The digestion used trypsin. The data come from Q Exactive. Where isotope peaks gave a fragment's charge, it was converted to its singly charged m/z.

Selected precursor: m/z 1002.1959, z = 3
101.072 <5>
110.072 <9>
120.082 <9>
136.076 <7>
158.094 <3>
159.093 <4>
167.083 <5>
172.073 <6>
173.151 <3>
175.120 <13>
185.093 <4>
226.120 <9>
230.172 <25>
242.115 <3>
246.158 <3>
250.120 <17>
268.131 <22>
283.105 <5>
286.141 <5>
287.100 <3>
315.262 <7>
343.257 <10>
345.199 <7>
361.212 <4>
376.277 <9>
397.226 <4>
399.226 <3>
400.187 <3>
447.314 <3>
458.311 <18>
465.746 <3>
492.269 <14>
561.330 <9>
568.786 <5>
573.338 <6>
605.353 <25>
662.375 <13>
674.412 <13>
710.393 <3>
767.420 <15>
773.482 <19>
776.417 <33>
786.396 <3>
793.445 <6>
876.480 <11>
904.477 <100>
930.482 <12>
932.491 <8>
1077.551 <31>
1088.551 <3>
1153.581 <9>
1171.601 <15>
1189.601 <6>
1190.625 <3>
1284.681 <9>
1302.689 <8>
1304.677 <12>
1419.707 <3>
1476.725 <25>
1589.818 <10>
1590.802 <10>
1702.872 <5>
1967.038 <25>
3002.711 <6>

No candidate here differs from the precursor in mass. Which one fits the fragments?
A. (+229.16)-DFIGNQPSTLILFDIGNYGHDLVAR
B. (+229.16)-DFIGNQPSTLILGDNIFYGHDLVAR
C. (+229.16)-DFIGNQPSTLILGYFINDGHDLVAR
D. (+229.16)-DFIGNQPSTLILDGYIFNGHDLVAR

Answer: B ((+229.16)-DFIGNQPSTLILGDNIFYGHDLVAR).

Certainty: 99%
Explained peaks:
| m/z | ion |
|---|---|
| 101.072 | imm(Q) |
| 110.072 | imm(H) |
| 120.082 | imm(F) |
| 136.076 | imm(Y) |
| 158.094 | y1-NH3 |
| 167.083 | internal PS-H2O |
| 172.073 | internal GN |
| 175.120 | y1 |
| 185.093 | internal PS |
| 226.120 | internal QP |
| 230.172 | intact tag |
| 246.158 | y2 |
| 268.131 | internal PST-H2O |
| 286.141 | internal PST |
| 287.100 | internal GDN |
| 345.199 | b1 |
| 399.226 | internal PSTL |
| 400.187 | internal LGDN |
| 458.311 | y4 |
| 465.746 | y8++ |
| 492.269 | b2 |
| 573.338 | y5 |
| 605.353 | b3 |
| 662.375 | b4 |
| 710.393 | y6 |
| 767.420 | y7 |
| 776.417 | b5 |
| 786.396 | y14-H2O++ |
| 876.480 | a6 |
| 904.477 | b6 |
| 930.482 | y8 |
| 1077.551 | y9 |
| 1088.551 | b8 |
| 1171.601 | b9-H2O |
| 1189.601 | b9 |
| 1190.625 | y10 |
| 1284.681 | b10-H2O |
| 1302.689 | b10 |
| 1304.677 | y11 |
| 1419.707 | y12 |
| 1476.725 | y13 |
| 1589.818 | y14 |